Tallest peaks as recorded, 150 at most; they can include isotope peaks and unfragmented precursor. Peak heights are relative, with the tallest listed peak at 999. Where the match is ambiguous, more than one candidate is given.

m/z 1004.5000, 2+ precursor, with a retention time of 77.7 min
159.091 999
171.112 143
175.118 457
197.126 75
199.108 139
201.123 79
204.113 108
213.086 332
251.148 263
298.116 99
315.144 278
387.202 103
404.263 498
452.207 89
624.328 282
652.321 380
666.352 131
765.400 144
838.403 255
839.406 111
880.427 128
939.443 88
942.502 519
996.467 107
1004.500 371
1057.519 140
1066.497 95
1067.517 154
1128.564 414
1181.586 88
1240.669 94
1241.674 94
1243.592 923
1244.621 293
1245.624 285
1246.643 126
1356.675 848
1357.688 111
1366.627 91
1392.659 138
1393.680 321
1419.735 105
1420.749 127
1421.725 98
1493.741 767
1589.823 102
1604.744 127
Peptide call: SLWQHLDADYIFDKTR
Conf.: 99%
Mods: none
Elemental formula: C92H134N24O27
Calculated mass: 2006.9850 Da
Precursor mass error: +0.2 ppm
Matched intensity: 69%
Cleavages seen: 11 of 15
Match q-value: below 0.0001
Explained peaks:
ion	m/z
y1	175.118
y3	404.263
y5	666.352
y7	942.502
y8	1057.519
y9	1128.564
y10	1243.592
y11	1356.675
y12	1493.741
b2	201.123
b3	387.202
b5	652.321
b6	765.400
b7	880.427
b9	1066.497
b13	1604.744
a5	624.328
p^2+	1004.500
internal-HL	251.148
internal-WQ	315.144
W immonium	159.091
y11 13C	1357.688

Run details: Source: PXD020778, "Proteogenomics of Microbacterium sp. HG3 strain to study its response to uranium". The sample comes from Microbacterium sp. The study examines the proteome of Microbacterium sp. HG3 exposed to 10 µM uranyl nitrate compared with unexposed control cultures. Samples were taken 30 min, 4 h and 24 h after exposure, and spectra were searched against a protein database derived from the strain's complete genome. The sample: strain: HG3. The digestion used trypsin. Recorded on Q Exactive HF.